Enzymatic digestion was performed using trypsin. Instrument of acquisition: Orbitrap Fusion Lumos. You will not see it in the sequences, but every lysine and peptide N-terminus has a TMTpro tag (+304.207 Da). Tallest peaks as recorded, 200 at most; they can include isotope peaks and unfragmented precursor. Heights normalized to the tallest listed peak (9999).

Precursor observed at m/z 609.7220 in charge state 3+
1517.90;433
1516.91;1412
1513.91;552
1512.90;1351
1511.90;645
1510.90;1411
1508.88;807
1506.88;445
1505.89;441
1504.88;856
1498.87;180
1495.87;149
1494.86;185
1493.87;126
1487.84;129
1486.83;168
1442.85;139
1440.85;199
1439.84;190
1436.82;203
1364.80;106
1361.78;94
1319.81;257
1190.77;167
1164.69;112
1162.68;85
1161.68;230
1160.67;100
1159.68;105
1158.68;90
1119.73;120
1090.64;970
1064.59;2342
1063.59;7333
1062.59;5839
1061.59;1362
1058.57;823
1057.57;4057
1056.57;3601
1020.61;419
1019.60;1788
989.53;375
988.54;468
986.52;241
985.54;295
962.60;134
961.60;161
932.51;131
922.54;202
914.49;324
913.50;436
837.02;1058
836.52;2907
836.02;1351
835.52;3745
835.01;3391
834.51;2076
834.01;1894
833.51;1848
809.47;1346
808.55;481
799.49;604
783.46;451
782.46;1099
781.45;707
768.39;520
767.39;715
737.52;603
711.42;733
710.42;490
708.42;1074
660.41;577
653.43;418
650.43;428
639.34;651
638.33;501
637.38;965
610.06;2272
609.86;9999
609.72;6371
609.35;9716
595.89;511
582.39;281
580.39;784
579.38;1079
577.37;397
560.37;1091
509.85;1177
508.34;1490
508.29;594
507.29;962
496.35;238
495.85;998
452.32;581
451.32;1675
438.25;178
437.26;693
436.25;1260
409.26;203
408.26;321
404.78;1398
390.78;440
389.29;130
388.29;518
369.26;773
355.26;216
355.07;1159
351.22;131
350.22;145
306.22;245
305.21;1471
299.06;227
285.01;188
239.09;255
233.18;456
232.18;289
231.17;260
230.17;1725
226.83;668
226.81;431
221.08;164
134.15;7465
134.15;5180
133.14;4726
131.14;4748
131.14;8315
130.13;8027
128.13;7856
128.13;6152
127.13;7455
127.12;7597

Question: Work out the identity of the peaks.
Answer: 451.32 [y1 +K]; 508.34 [y2 +G]; 637.38 [y3 +E]; 708.42 [y4 +A]; 809.47 [y5 +T]; 922.54 [y6 +L]; 1019.60 [y7 +P]; 1090.64 [y8 +A]; 737.52 [b1 +K]; 369.26 [b1++]; 808.55 [b2 +A]; 404.78 [b2++]; 509.85 [b4++ +PL]; 1119.73 [b5 +T]; 560.37 [b5++]; 1190.77 [b6 +A]; 595.89 [b6++]; 1319.81 [b7 +E]; 660.41 [b7++]; 609.72 [precursor+++]; 305.21 [tag ion]; 127.12 [reporter]; 127.13 [reporter]; 128.13 [reporter]; 128.13 [reporter]; 130.13 [reporter]; 131.14 [reporter]; 131.14 [reporter]; 133.14 [reporter]; 134.15 [reporter]; 134.15 [reporter]; 306.22 [tag ion isotope]; 452.32 [y1 isotope]; 610.06 [precursor+++ isotope]; 1020.61 [y7 isotope]

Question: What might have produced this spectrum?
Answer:
  KAPLTAEGK - 0.99